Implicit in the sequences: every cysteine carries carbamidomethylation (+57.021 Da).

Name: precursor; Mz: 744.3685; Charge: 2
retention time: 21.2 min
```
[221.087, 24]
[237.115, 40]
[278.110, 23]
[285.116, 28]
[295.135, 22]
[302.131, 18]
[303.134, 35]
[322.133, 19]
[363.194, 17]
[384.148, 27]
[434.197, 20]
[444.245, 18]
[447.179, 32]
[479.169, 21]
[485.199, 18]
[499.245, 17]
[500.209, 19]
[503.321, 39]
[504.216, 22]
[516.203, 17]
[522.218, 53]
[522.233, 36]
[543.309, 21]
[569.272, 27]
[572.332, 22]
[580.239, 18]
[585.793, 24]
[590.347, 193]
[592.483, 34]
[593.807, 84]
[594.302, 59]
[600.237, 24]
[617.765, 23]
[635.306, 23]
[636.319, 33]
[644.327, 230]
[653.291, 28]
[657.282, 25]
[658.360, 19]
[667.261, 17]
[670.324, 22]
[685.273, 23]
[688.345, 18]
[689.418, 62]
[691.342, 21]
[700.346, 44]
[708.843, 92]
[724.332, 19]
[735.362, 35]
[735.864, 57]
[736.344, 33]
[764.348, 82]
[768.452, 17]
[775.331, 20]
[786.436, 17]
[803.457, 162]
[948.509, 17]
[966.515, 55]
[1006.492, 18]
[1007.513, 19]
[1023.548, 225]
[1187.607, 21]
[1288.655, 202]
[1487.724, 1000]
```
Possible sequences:
1. AETYGYNVSDKLK (prob. 99%)
Modified residues: none
Cleavages seen: 9 of 12
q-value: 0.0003
Precursor neutral mass: 1486.722 Da
Specificity: one end was not made by the enzyme
Order taken from the database: D10-K13
Fragment annotation: 503.32 y4 | 590.35 y5 | 689.42 y6 | 803.46 y7 | 966.52 y8 | 1023.55 y9 | 593.81 y10++ | 644.33 y11++ | 708.84 y12++ | 302.13 b3 | 522.22 b5 | 685.27 b6 | 572.33 y5-H2O | 786.44 y7-NH3 | 948.51 y8-H2O | 700.35 y12-NH3++ | 447.18 b4-H2O | 504.22 b5-H2O | 667.26 b6-H2O | 657.28 a6 | 735.36 precursor-H2O++ | 735.86 precursor-NH3++ | 1487.72 precursor | 444.25 internal-SDKL | 485.20 internal-TYGY

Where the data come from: The protease here was trypsin.